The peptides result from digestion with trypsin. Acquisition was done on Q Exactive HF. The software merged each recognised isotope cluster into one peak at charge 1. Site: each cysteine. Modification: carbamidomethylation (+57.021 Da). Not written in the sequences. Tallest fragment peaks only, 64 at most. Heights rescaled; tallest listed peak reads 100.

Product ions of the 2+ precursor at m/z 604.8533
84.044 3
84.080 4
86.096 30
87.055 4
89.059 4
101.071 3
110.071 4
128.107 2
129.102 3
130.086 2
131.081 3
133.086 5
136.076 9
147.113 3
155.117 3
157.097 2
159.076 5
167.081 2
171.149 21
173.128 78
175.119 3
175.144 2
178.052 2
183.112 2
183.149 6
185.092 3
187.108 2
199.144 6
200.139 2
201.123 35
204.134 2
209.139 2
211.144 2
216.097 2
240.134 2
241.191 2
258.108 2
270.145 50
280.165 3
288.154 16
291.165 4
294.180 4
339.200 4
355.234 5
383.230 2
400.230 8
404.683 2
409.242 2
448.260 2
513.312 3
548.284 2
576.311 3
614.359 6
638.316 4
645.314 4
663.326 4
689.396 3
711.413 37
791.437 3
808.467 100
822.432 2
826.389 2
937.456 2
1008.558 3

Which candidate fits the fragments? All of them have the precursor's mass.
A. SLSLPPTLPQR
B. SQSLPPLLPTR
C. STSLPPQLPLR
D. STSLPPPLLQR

Choose A, SLSLPPTLPQR. Matching the b and y ions to the spectrum gives 8 for A, 2 for B, 1 for C and 1 for D.

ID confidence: confident, 99%
Peaks accounted for:
| m/z | ion |
|---|---|
| 808.467 | y7 |
| 173.128 | a2 |
| 270.145 | b3-H2O |
| 711.413 | y6 |
| 201.123 | b2 |
| 86.096 | L/I immonium |
| 288.154 | b3 |
| 400.230 | y3 |
| 614.359 | y5 |
| 183.149 | LP-CO internal |
| 339.200 | LPQ internal |
| 175.119 | y1 |
| 84.044 | Q-NH3 immonium |
| 791.437 | y7-NH3 |
| 101.071 | Q immonium |
| 513.312 | y4 |
| 211.144 | LP internal |
| 409.242 | LPPT internal |
| 183.112 | b2-H2O |
| 383.230 | b4-H2O |